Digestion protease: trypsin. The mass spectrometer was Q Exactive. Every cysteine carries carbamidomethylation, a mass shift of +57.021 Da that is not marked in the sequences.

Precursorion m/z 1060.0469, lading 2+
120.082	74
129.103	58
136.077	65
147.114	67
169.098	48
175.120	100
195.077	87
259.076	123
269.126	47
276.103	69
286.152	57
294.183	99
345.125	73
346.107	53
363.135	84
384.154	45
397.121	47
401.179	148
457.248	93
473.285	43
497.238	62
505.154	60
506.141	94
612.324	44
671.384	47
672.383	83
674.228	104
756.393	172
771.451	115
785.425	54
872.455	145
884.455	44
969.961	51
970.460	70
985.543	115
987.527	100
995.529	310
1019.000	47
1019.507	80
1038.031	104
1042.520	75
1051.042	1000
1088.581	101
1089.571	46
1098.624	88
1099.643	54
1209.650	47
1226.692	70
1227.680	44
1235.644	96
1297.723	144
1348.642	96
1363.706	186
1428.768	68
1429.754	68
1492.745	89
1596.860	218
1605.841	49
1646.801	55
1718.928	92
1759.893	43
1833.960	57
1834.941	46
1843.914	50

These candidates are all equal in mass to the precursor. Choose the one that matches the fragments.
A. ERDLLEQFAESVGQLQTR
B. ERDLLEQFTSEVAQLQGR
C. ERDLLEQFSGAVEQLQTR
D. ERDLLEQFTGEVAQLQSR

It is B, ERDLLEQFTSEVAQLQGR. b and y ions with a match: 14 for A, 20 for B, 14 for C and 14 for D.

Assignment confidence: 0.99
Peak annotations: 120.082 (immonium F), 175.120 (y1), 269.126 (b2-NH3), 286.152 (b2), 384.154 (b3-NH3), 401.179 (b3), 473.285 (y4), 497.238 (b4-NH3), 672.383 (y6), 756.393 (b6), 771.451 (y7), 884.455 (b7), 987.527 (y9), 995.529 (y17 2+), 1051.042 (precursor-H2O 2+), 1088.581 (y10), 1235.644 (y11), 1348.642 (b11), 1363.706 (y12), 1492.745 (y13), 1605.841 (y14), 1646.801 (b14), 1718.928 (y15), 1759.893 (b15), 1833.960 (y16)